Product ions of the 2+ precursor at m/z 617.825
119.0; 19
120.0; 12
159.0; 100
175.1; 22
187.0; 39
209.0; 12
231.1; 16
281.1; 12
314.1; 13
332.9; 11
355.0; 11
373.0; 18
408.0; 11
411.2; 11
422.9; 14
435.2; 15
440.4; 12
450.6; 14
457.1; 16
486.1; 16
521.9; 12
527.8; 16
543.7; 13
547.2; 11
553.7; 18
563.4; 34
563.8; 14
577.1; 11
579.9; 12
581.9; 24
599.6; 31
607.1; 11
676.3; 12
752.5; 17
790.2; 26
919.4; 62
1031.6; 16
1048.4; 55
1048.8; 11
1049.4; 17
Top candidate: SVEENLQLFR [99%]
Modifications: none
Molecular formula: C54H87N15O18
Explained intensity: 46%
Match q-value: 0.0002
Neutral mass: 1233.635 Da
Annotated peaks: 120.0 imm(F), 159.0 a2, 175.1 y1, 187.0 b2, 435.2 y3, 563.4 y4, 676.3 y5, 790.2 y6, 919.4 y7, 1048.4 y8

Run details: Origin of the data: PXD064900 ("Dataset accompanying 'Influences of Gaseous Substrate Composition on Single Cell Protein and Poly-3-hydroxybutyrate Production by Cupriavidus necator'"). Biological source: Cupriavidus necator H16. Conditions of this sample: strain: H16 (ATCC 17699); material: cell pellet; medium: defined minimal medium DSM 55 modified. The proteins underwent trypsin digestion. Note that the instrument was Orbitrap Fusion Lumos. Fragment masses are of low resolution, good to about 0.5 m/z.